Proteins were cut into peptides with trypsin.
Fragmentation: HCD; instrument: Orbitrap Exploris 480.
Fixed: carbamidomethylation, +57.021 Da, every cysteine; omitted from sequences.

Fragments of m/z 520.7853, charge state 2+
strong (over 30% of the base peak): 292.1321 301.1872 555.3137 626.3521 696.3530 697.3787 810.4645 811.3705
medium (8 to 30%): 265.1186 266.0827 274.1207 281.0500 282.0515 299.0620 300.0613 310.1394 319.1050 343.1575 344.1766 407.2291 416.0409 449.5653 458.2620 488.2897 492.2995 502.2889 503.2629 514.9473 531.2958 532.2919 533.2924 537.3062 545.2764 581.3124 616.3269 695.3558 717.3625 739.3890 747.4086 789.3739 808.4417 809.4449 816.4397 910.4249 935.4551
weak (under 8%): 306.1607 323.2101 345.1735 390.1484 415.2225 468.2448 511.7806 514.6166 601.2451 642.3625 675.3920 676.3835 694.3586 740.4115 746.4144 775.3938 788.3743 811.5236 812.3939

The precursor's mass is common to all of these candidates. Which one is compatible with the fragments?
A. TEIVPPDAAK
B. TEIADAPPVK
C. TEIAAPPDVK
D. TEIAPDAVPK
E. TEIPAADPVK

C
b and y ions matched to peaks: 3 for A, 5 for B, 7 for C, 5 for D and 4 for E.

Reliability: confident
Labelled peaks: internal-PPD (310.14), b(3) (344.18), b(4) (415.22), y(4) (458.26), b(5)-H2O (468.24), precursor-H2O²⁺ (511.78), y(5)-H2O (537.31), y(5) (555.31), y(6) (626.35), y(7) (697.38), y(8) (810.46)